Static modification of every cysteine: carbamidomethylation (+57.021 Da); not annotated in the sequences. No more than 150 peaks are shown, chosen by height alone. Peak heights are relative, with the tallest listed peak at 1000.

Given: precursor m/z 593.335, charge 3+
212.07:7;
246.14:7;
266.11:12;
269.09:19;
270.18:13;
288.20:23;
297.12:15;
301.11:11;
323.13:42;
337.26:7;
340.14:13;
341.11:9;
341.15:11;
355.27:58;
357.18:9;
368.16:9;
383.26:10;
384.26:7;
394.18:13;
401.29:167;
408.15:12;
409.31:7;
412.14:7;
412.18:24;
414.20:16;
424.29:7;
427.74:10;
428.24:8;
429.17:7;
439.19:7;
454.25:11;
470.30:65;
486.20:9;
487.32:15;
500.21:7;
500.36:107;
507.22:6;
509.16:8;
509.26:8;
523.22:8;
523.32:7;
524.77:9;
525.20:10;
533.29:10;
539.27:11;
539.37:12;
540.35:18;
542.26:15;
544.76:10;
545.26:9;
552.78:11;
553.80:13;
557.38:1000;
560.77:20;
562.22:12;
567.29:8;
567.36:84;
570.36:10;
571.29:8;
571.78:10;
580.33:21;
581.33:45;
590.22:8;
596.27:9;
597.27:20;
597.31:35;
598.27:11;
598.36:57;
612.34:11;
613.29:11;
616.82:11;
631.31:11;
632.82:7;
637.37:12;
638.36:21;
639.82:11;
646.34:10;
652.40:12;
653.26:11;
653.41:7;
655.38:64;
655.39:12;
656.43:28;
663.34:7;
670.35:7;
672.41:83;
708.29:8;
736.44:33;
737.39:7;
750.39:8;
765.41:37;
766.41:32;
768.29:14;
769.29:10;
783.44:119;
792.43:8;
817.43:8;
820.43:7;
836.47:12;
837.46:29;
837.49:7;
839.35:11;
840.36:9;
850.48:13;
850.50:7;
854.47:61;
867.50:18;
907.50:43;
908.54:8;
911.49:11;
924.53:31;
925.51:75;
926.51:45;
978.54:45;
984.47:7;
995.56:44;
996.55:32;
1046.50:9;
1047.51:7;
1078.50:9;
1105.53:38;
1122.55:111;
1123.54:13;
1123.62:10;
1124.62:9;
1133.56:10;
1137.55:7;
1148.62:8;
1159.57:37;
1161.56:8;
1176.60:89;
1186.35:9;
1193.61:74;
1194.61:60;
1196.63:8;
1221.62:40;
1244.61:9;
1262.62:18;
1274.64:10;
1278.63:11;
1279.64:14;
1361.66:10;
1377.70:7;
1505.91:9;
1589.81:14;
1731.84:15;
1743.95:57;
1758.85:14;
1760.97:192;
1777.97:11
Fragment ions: 288.20 = y2 +LR; 401.29 = y3 +L; 500.36 = y4 +V; 557.38 = y5 +G; 867.50 = y8 +D(-18.01)NV; 924.53 = y9 +G; 995.56 = y10 +A; 1123.62 = y11 +Q; 355.27 = b3 +KLL; 470.30 = b4 +D; 598.36 = b5 +Q; 655.38 = b6 +G; 783.44 = b7 +Q; 854.47 = b8 +A; 427.74 = b8++; 911.49 = b9 +G; 1122.55 = b11 +D(-18.01)N; 1221.62 = b12 +V; 1278.63 = b13 +G; 639.82 = b13++; 1377.70 = b14 +V; 540.35 = y5-NH3; 850.48 = y8-NH3; 907.50 = y9-NH3; 454.25 = y9-NH3++; 978.54 = y10-NH3; 553.80 = y11-NH3++; 646.34 = y13-NH3++; 337.26 = b3-H2O; 581.33 = b5-NH3; 637.37 = b6-H2O; 638.36 = b6-NH3; 836.47 = b8-H2O; 1105.53 = b11-NH3; 552.78 = b11-H2O++; 631.31 = b13-NH3++; 737.39 = b15-NH3++; 570.36 = a5; 212.07 = internal D(-18.01)N; 269.09 = internal GD(-18.01)N; 270.18 = internal GVL; 301.11 = internal DQG; 368.16 = internal GD(-18.01)NV; 414.20 = internal LDQG; 428.24 = b8++ 13C; 1124.62 = y11 13C; 1279.64 = b13 13C
Proposed peptide: KLLDQGQAGD(-18.01)NVGVLLR [0.90]
Modified residues: dehydration on D10 | Chemical formula: C77H132N24O24 | Calculated monoisotopic mass: 1776.9846 Da | Matched intensity: 56% | Backbone bonds with an ion: 12 of 16 | Protein: Elongation factor Tu (tufA, Q99QM0) | Species: Caulobacter vibrioides

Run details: Species of origin: Caulobacter vibrioides NA1000. The sample: strain: NA1000; material: whole cells. Digestion enzyme: trypsin. The mass spectrometer used for acquisition was timsTOF Pro.